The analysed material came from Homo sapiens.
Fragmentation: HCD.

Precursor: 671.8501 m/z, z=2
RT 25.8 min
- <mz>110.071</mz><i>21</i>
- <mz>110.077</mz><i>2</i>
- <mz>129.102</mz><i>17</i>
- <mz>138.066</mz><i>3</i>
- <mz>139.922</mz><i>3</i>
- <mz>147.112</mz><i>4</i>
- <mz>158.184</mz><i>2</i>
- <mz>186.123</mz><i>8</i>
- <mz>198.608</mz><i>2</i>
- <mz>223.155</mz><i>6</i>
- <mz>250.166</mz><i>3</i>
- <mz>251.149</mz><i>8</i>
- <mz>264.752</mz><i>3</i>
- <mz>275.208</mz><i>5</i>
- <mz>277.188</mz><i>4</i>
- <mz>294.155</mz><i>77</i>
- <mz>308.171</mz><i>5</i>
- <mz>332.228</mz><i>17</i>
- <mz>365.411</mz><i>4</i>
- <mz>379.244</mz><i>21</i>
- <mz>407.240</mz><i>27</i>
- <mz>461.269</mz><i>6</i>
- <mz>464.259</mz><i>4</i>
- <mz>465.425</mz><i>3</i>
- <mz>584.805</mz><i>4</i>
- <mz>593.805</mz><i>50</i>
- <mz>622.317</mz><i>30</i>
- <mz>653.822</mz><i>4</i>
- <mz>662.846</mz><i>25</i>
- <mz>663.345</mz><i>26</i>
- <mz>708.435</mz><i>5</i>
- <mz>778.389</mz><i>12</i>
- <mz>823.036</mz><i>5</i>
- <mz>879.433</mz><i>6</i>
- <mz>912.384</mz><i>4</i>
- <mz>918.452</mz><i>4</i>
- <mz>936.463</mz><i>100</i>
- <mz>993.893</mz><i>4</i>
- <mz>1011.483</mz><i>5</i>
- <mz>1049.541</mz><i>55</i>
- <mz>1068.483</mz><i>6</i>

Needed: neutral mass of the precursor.
With 1.00728 as the proton mass, (m/z − 1.00728) × 2 = 1341.686 Da.

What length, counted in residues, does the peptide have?
13 residues.

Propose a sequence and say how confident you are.
VGHLGTSTEEGKK
Conf.: confident, 99%

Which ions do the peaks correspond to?
110.071 (imm(H)), 129.102 (a2), 147.112 (y1), 186.123 (int. GK), 223.155 (int. HL-CO), 251.149 (int. HL), 275.208 (y2), 294.155 (b3), 308.171 (int. GHL), 332.228 (y3), 379.244 (a4), 407.240 (b4), 461.269 (y4), 464.259 (b5), 584.805 (y11-H2O^2), 593.805 (y11^2), 622.317 (y12^2), 662.846 (prec-H2O^2), 663.345 (prec-NH3^2), 778.389 (y7), 879.433 (y8), 918.452 (y9-H2O), 936.463 (y9), 1011.483 (b10), 1049.541 (y10), 1068.483 (b11)

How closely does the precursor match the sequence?
The m/z should be 671.8517 in theory, so the error is -2.4 ppm.

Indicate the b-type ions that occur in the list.
b3, b4, b5, b10 and b11.